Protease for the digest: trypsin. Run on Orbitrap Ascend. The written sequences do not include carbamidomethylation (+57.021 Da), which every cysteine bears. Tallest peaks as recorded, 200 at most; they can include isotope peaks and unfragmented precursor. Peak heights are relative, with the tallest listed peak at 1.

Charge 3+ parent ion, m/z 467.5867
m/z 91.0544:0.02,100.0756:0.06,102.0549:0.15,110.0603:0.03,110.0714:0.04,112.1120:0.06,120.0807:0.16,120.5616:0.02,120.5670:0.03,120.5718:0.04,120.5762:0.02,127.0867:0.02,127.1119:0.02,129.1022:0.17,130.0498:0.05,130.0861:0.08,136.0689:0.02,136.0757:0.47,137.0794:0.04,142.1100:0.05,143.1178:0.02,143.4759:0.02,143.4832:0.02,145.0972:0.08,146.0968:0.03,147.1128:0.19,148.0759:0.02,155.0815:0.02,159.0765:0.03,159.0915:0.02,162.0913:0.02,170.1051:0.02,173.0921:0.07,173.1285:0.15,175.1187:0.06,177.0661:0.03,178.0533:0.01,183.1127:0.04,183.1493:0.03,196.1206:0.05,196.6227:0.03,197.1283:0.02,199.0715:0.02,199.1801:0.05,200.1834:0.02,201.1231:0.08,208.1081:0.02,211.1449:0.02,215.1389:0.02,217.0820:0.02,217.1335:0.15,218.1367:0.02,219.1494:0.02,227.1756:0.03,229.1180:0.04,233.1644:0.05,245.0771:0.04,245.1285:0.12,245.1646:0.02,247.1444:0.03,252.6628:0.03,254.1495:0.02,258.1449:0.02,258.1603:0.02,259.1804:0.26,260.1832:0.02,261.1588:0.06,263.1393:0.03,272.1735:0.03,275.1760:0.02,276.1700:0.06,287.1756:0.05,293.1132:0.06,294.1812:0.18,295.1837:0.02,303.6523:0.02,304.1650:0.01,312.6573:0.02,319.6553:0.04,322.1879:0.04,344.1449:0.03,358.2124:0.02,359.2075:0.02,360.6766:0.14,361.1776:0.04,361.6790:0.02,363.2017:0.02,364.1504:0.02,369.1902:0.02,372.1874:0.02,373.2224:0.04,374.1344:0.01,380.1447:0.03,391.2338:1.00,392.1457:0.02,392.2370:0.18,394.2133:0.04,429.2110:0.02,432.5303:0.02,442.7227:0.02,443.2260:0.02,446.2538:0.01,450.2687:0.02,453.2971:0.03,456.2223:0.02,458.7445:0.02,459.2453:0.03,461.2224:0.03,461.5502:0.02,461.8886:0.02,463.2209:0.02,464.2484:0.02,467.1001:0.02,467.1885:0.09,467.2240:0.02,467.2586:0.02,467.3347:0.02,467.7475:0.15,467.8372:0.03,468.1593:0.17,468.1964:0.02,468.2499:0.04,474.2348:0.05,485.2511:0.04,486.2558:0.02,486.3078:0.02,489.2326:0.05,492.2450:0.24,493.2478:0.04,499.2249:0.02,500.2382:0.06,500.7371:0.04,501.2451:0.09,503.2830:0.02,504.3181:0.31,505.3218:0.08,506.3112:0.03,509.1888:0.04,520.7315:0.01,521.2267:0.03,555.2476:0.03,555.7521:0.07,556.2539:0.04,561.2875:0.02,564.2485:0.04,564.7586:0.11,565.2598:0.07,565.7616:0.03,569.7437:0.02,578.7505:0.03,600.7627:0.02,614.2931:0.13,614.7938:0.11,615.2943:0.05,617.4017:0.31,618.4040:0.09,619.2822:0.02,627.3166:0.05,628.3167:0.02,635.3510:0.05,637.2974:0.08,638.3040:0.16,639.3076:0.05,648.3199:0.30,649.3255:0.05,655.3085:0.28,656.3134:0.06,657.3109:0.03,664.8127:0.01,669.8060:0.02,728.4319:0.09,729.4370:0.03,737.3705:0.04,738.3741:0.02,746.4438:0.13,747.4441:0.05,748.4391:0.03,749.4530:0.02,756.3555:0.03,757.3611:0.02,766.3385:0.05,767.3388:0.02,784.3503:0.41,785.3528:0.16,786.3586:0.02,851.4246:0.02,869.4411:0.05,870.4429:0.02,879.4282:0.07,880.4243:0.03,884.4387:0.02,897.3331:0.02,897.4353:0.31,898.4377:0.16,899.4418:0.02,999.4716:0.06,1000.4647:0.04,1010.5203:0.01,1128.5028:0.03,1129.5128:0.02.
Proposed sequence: KFSEYELLPFK (prob. 0.99)
Modified residues: none
Mass error: -0.3 ppm
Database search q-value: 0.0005
Measured neutral mass: 1399.738 Da
Order not fixed by the main ion series: K1-F2
Assignments: imm(E) 102.0549, imm(F) 120.0807, y(1)-H2O+ 129.1022, y(1)-NH3+ 130.0861, imm(Y) 136.0757, imm(Y) isotope 137.0794, y(1)+ 147.1128, internal LP-CO 183.1493, y(3)++ 196.1206, internal SE-H2O 199.0715, internal LL-CO 199.1801, internal LL-CO isotope 200.1834, internal LP 211.1449, internal SE 217.0820, internal PF-CO 217.1335, internal PF-CO isotope 218.1367, internal LL 227.1756, internal PF 245.1285, y(4)++ 252.6628, b(2)-H2O+ 258.1603, b(2)+ 276.1700, internal EY 293.1132, y(2)+ 294.1812, y(2)+ isotope 295.1837, internal LPF 358.2124, b(3)+ 363.2017, internal FSE 364.1504, y(3)-H2O+ 373.2224, internal SEY 380.1447, y(3)+ 391.2338, y(3)+ isotope 392.2370, y(7)-H2O++ 446.2538, a(4)+ 464.2484, b(4)-H2O+ 474.2348, y(4)-H2O+ 486.3078, b(4)+ 492.2450, b(4)+ isotope 493.2478, y(4)+ 504.3181, y(4)+ isotope 505.3218, internal SEYE 509.1888, y(5)+ 617.4017, y(5)+ isotope 618.4040, a(5)+ 627.3166, a(5)+ isotope 628.3167, b(5)-H2O+ 637.2974, b(5)+ 655.3085, b(5)+ isotope 656.3134, b(5)+ 2nd isotope 657.3109, y(6)-H2O+ 728.4319, y(6)-H2O+ isotope 729.4370, y(6)+ 746.4438, y(6)+ isotope 747.4441, a(6)+ 756.3555, a(6)+ isotope 757.3611, b(6)-H2O+ 766.3385, b(6)-H2O+ isotope 767.3388, b(6)+ 784.3503, b(6)+ isotope 785.3528, b(6)+ 2nd isotope 786.3586, a(7)+ 869.4411, a(7)+ isotope 870.4429, b(7)-H2O+ 879.4282, b(7)-H2O+ isotope 880.4243, b(7)+ 897.4353, b(7)+ isotope 898.4377, b(7)+ 2nd isotope 899.4418, b(8)+ 1010.5203